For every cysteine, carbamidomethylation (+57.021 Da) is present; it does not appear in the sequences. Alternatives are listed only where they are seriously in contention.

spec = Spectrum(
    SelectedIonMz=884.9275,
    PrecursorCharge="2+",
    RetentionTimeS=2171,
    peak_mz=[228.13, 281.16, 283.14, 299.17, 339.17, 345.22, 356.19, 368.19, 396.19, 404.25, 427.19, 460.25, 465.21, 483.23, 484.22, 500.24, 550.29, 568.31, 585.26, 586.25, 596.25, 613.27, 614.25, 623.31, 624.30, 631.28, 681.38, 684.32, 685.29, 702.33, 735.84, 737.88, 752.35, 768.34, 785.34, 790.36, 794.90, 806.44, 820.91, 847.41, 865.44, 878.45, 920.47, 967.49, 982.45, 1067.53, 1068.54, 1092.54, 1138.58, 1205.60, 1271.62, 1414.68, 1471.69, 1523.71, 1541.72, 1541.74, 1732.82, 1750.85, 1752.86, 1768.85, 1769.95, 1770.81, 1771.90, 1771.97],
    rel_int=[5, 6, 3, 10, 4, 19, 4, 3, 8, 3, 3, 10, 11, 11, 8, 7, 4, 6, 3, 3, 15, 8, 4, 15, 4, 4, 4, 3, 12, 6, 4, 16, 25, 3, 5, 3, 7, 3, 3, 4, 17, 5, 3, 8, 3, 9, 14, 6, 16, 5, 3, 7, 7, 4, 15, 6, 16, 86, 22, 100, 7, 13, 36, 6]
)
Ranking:
1) QVAGGSMATTLEYDGLR	99%
Formula: C74H121N21O27S; Monoisotopic mass: 1767.8461 Da; Intensity explained: 47%; Cleavages seen: 12 of 16; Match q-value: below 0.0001; Source protein: Membrane-bound aldehyde dehydrogenase, large subunit (CCNA_02352, A0A0H3CA84); Stretches of unproven order: G5-S6, G15-R17
Ion assignments: 228.13 is b2+, 281.16 is b3-H2O+, 299.17 is b3+, 339.17 is b4-NH3+, 345.22 is y3+, 356.19 is b4+, 396.19 is b5-NH3+, 460.25 is y4+, 483.23 is b6-NH3+, 500.24 is b6+, 613.27 is b7-H2O+, 614.25 is b7-NH3+, 623.31 is y5+, 631.28 is b7+, 684.32 is b8-H2O+, 685.29 is b8-NH3+, 702.33 is b8+, 735.84 is y14++, 752.35 is y6+, 820.91 is y16++, 865.44 is y7+, 1067.53 is y9+, 1138.58 is y10+, 1523.71 is y15-H2O+, 1541.72 is y15+, 1768.85 is precursor+

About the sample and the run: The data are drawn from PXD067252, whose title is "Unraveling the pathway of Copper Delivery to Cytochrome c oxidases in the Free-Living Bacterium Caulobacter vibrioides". The analysed material came from Caulobacter vibrioides NA1000. Conditions of this sample: strain: NA1000; material: whole cells. The enzyme used for digestion was trypsin. Run on timsTOF Pro.